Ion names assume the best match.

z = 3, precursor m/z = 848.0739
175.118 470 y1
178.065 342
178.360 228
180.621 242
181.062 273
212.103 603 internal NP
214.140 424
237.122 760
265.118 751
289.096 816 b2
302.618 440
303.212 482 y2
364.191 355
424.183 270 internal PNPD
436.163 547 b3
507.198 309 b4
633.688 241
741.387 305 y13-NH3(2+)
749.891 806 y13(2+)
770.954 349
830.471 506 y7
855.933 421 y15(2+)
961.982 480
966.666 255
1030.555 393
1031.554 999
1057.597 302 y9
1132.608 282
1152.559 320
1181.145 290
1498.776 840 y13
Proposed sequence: C[Carbamidomethyl]QFANPNPDPNETNIDIIGEKR
Assignment confidence: fairly high
Could also be: none
Modifications: carbamidomethylation on C1
Elemental formula: C107H168N32O38S
Error: +3.2 ppm
Protein match: NAD-specific glutamate dehydrogenase (ASPBRDRAFT_51188, A0A1L9UUL6)
Position in protein: 245-266
Organism: Aspergillus brasiliensis
Measured neutral mass: 2541.200 Da

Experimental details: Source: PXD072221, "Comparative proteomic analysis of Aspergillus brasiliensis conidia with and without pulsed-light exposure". The specimen is from Aspergillus brasiliensis CBS 101740. Sample conditions: strain: CBS 101740; material: conidia; treatment: untreated control; dose: 0 J/cm2. Proteins were digested with trypsin. The spectra were recorded on Q Exactive HF.